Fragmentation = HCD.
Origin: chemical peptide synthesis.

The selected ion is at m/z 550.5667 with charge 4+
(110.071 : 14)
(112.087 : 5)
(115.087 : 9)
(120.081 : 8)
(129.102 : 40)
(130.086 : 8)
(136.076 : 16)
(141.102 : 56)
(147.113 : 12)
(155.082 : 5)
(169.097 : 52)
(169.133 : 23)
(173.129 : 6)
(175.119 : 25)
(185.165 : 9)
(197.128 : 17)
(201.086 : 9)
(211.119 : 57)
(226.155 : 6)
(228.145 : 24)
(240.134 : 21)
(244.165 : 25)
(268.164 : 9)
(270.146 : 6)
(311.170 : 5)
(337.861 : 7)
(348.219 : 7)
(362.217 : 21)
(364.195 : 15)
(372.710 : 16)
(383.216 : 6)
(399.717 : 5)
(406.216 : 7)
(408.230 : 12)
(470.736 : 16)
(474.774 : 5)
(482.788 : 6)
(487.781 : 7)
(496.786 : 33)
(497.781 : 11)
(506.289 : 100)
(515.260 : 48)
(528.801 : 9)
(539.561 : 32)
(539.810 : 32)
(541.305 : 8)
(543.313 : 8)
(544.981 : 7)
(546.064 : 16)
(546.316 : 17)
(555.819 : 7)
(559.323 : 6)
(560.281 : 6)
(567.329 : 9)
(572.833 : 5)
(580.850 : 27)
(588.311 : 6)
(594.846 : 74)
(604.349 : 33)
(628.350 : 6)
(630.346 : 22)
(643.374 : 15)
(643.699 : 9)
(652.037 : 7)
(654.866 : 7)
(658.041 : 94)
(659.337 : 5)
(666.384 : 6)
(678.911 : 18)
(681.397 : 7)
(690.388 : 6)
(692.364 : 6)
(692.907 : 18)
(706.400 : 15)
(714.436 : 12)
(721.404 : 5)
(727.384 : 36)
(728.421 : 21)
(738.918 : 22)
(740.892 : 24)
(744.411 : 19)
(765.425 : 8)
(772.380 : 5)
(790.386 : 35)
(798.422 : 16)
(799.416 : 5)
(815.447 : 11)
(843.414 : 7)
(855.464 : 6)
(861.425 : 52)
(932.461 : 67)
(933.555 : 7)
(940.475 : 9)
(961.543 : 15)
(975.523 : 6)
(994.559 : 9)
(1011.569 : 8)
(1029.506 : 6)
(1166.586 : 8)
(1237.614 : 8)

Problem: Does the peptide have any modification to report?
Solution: No reportable modification.

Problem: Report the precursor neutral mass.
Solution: 2198.238 Da, i.e. (m/z − 1.00728) × 4.

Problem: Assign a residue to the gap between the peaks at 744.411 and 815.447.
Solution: The residue matching the gap of 71.036 is alanine (A), residue mass 71.037.

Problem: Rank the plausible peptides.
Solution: ARPLERPATPVPVAPSSRAAR
ID confidence: 0.99
Alternative assignments: n/a

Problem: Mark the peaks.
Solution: 112.087 [imm(R-NH3)], 141.102 [int. PA-CO], 169.097 [int. PA], 169.133 [int. PV-CO], 175.119 [y1], 197.128 [int. PV], 211.119 [b2-NH3], 228.145 [b2], 268.164 [int. PVA], 270.146 [int. PAT], 337.861 [y10^3+], 362.217 [b6^2+], 364.195 [y7-NH3^2+], 372.710 [y7^2+], 399.717 [y8-NH3^2+], 408.230 [y8^2+], 487.781 [b9-H2O^2+], 496.786 [b9^2+], 506.289 [y10^2+], 544.981 [y16^3+], 546.064 [prec-H2O^4+], 546.316 [prec-NH3^4+], 555.819 [y11^2+], 567.329 [b5], 594.846 [b11^2+], 604.349 [y12^2+], 643.374 [b12^2+], 652.037 [b19^3+], 658.041 [y19^3+], 690.388 [y14^2+], 692.907 [b13^2+], 706.400 [b6-NH3], 727.384 [y7-NH3], 728.421 [b14^2+], 738.918 [y15^2+], 744.411 [y7], 798.422 [y8-NH3], 815.447 [y8], 855.464 [b17-NH3^2+], 1011.569 [y10]